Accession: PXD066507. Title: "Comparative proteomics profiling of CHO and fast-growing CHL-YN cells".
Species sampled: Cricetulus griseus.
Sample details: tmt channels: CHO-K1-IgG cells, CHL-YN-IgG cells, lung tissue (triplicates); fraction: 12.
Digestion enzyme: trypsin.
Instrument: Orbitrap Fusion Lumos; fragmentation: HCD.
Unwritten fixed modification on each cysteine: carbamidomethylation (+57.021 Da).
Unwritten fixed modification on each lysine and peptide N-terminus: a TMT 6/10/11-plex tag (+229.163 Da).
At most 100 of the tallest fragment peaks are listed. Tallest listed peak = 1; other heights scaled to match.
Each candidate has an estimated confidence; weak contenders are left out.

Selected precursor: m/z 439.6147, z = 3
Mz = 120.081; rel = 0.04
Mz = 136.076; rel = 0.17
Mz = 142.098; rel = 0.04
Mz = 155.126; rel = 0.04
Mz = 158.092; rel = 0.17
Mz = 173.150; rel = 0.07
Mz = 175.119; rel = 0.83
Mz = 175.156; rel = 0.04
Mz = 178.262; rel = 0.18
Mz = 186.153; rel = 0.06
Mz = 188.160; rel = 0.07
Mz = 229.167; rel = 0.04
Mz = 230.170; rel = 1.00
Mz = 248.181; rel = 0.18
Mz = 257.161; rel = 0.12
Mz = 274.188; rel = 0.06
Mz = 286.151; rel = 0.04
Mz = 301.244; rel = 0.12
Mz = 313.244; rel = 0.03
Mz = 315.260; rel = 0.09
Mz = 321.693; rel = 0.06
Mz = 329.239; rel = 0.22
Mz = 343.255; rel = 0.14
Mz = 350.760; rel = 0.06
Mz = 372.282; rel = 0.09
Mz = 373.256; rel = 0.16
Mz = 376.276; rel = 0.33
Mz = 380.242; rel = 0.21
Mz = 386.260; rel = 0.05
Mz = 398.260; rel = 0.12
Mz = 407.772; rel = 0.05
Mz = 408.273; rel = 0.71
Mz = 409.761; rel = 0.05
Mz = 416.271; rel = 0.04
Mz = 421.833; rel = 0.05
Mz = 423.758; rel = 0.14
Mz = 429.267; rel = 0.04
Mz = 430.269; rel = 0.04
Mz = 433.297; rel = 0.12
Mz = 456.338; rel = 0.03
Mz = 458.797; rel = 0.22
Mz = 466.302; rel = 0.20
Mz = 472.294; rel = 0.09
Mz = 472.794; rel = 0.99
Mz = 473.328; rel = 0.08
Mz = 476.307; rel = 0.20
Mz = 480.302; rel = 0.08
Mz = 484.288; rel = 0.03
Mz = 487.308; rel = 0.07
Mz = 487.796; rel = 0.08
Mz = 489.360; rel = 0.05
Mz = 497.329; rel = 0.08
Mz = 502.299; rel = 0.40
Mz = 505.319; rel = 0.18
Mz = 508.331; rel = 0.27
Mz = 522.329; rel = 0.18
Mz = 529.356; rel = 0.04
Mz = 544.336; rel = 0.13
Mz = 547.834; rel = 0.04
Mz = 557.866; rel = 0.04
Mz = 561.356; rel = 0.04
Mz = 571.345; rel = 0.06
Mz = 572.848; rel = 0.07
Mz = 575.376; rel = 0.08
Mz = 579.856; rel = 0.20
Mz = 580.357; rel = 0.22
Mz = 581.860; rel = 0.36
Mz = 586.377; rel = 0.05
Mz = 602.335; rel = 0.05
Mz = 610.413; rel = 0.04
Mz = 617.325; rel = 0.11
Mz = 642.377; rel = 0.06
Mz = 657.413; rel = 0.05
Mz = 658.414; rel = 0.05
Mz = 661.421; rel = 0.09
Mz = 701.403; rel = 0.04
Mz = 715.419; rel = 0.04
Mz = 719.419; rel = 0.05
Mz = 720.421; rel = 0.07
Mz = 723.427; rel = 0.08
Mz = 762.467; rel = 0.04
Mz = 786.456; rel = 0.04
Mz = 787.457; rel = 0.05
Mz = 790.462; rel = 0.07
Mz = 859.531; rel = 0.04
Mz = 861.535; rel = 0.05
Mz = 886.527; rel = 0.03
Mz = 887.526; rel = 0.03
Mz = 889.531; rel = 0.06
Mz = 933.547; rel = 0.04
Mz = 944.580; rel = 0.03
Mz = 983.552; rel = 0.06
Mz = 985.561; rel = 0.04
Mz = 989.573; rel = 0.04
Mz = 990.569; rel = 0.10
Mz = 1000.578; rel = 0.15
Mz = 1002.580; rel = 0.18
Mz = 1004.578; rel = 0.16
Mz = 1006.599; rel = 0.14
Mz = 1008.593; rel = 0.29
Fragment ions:
175.119,y1 +R
274.188,y2 +V
373.256,y3 +V
502.299,y4 +E
617.325,y5 +D
487.796,y6^2 +K
343.255,b1 +L
350.760,b2^2 +K
408.273,b3^2 +D
944.580,b4 +E
472.794,b4^2
522.329,b5^2 +V
158.092,y1-17
257.161,y2-17
484.288,y4-18
315.260,a1
602.335,internal KDE
701.403,internal KDEV
230.170,intact tag
Likeliest peptide: LKDEVVR
Certainty: confident
Molecular formula: C53[13C]8H107N13[15N]2O16; Share of listed intensity explained: 41%; Observed mass: 1315.822 Da